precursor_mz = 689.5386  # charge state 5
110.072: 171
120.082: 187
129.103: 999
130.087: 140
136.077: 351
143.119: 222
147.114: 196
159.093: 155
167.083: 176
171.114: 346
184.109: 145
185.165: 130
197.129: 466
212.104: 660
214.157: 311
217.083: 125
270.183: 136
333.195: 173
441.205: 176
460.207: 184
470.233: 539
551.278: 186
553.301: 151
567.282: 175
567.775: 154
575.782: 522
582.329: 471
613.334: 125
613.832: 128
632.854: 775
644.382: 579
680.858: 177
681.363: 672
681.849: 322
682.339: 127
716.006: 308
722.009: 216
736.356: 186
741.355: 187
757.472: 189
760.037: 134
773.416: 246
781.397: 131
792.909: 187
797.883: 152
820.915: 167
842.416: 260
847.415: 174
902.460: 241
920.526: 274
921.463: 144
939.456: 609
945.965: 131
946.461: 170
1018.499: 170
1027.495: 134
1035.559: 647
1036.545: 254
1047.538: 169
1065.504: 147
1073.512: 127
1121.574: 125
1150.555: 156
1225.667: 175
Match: QITDLLDAAGM(+15.99)KYHVYDETIPNPTDENVHK, low
Marked peaks:
| m/z | ion |
|---|---|
| 110.072 | imm(H) |
| 129.103 | y1-H2O |
| 130.087 | y1-NH3 |
| 136.077 | imm(Y) |
| 147.114 | y1 |
| 214.157 | a2 |
| 441.205 | b4-NH3 |
| 470.233 | y8 2+ |
| 553.301 | b5-H2O |
| 575.782 | y10 2+ |
| 741.355 | y6 |
| 939.456 | y8 |
| 1150.555 | y10 |
Probably mixed in: DTKDYLPLTWK (2+), giving b2 217.083, y2 333.195, b4 460.207, y5 644.382, b6 736.356, y7 920.526, y8 1035.559, b9 1047.538

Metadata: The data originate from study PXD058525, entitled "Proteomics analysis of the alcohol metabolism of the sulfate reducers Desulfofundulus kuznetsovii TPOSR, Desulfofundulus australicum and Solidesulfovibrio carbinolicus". The sample was digested using trypsin. These are HCD spectra acquired on Orbitrap Exploris 480.